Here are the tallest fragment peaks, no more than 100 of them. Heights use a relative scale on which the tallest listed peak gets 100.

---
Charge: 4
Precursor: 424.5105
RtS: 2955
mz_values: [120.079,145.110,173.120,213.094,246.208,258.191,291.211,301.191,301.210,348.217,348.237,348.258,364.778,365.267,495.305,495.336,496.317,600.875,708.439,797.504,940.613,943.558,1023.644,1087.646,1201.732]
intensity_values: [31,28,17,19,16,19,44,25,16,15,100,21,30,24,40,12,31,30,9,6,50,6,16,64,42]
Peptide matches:
  [iTRAQ4plex]-LVVK[iTRAQ4plex]PDM[Oxidation]LFGK[iTRAQ4plex] - very high
Formula: C71[13C]9H135N16[15N]3O18S; Calculated monoisotopic mass: 1694.0166 Da; Mass error: -2.2 ppm; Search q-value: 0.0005; Neutral mass: 1694.013 Da
Peak assignments: 291.211 y1, 348.237 y2, 495.305 y3, 258.191 b1, 940.613 b6, 1087.646 b7, 600.875 b8(2+), 1023.644 b7-CH4SO, 120.079 F immonium, 145.110 whole tag

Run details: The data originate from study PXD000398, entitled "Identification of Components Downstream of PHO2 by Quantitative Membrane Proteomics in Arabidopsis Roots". The sample analysed here came from Arabidopsis thaliana. The study searched for proteins downstream of the ubiquitin-conjugating enzyme PHO2 in Arabidopsis roots. It used iTRAQ-labelled quantitative membrane proteomics, comparing wild type and the pho2 mutant under two phosphate growth conditions, with SCX-fractionated replicate sets. Sample details: material: root; fraction: SCX fraction 48. The protein sample was treated with trypsin for digestion. Which instrument? TripleTOF 5600.